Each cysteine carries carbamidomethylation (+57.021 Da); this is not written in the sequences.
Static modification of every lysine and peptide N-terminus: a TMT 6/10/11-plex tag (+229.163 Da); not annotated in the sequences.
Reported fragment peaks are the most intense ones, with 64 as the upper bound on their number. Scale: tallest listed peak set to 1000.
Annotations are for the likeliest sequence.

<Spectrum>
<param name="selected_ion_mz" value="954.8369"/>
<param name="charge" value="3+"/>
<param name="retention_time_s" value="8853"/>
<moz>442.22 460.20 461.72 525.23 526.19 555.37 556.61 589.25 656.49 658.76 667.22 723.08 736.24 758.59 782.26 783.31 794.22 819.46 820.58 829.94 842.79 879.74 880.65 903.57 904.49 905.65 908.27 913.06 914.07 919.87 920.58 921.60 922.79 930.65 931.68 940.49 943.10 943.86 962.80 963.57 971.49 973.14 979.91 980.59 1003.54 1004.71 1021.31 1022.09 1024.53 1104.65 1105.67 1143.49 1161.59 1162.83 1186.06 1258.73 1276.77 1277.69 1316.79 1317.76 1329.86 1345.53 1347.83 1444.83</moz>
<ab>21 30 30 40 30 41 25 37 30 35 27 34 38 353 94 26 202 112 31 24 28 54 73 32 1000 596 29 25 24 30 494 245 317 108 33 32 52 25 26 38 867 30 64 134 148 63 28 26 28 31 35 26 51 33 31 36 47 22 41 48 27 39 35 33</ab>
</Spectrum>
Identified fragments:
- 460.20: y4
- 555.37: b3
- 589.25: y5
- 656.49: b4
- 758.59: b12 2+
- 794.22: b13 2+
- 819.46: b5
- 820.58: b5 M+1
- 904.49: y8
- 905.65: y8 M+1
- 920.58: b6
- 921.60: b6 M+1
- 930.65: b16 2+
- 971.49: b17-H2O 2+ or y19 2+
- 1003.54: y9
- 1004.71: y9 M+1
- 1104.65: y10
- 1161.59: y11
- 1276.77: y12
- 1277.69: y12 M+1
- 1316.79: b10
- 1444.83: b11
Top hit: VLITYTPPAMQAADGTVPAFEADVR 99%
PTMs: only the fixed ones
Theoretical neutral mass: 2861.4836 Da
Mass error: +1.8 ppm
Matched intensity: 71%
Cleavages seen: 14 of 24
Organism: Paratrimastix pyriformis
Observed mass: 2861.489 Da
Order not fixed by the main ion series: V1-I3, P7-M10, P18-F20, A22-R25

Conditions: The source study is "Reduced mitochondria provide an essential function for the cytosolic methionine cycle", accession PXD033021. Sample source (organism): Paratrimastix pyriformis. Sample conditions: material: cells; tmt channels: differential centrifugation subcellular fractions (LOPIT). Enzyme: trypsin. Spectra from Orbitrap Fusion, fragmentation method CID. Low-resolution MS/MS; allow 0.5 m/z on fragment masses.